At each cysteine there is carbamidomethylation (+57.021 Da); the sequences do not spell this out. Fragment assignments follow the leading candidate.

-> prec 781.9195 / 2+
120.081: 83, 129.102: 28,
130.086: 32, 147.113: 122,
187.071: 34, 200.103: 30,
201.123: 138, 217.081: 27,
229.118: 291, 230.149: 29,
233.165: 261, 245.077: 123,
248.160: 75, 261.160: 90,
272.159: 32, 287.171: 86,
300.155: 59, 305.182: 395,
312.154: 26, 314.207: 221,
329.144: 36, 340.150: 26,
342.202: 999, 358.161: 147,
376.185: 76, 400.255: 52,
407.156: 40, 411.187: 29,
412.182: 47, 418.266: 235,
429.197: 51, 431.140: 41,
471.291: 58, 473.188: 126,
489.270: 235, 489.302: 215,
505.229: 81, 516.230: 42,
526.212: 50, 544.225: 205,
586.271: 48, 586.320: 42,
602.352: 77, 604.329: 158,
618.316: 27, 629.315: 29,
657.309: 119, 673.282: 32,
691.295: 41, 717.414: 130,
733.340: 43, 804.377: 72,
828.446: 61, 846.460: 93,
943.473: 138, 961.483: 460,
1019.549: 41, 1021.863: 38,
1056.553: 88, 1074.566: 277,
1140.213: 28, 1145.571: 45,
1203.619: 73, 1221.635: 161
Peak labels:
120.081,imm(F)
129.102,y1-H2O
130.086,y1-NH3
147.113,y1
187.071,internal DA
201.123,internal ID-CO
217.081,internal DE-CO
229.118,internal ID
230.149,y2-H2O
233.165,internal FI-CO
245.077,internal DE
248.160,y2
261.160,internal FI
272.159,internal IGT
287.171,y3-H2O
300.155,internal IDA
305.182,y3
314.207,a3
340.150,internal IDE-H2O
342.202,b3
358.161,internal IDE
376.185,internal FID
400.255,y4-H2O
418.266,y4
429.197,internal EIDA
471.291,y5-H2O
473.188,internal DEID
489.270,b4
489.302,y5
505.229,internal FIDE
586.320,y6-H2O
602.352,b5
604.329,y6
717.414,y7
828.446,y8-H2O
846.460,y8
943.473,y9-H2O
961.483,y9
1056.553,y10-H2O
1074.566,y10
1145.571,b10
1203.619,y11-H2O
1221.635,y11
Plausible peptides: {"[Acetyl]-SIVFIDEIDAIGTK": "high, 98%"}
PTMs: acetylation on the N-terminus
Matched intensity: 85%
Bond coverage: 11 of 13
Source protein: 26S proteasome regulatory subunit 4 (PSMC1, P62191)
Residues: 280-293
Species: Homo sapiens
Measured neutral mass: 1561.824 Da
Residues the ladder does not order: S1-V3

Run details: The sample is from Homo sapiens. Conditions of this sample: clinical group: histologically normal; time: adult; material: CD4+ T cells; extract: basic reversed-phase peptide fractionation; method: basic reversed-phase fractionation, LTQ Orbitrap Elite; fraction: 20. Fragmented using HCD.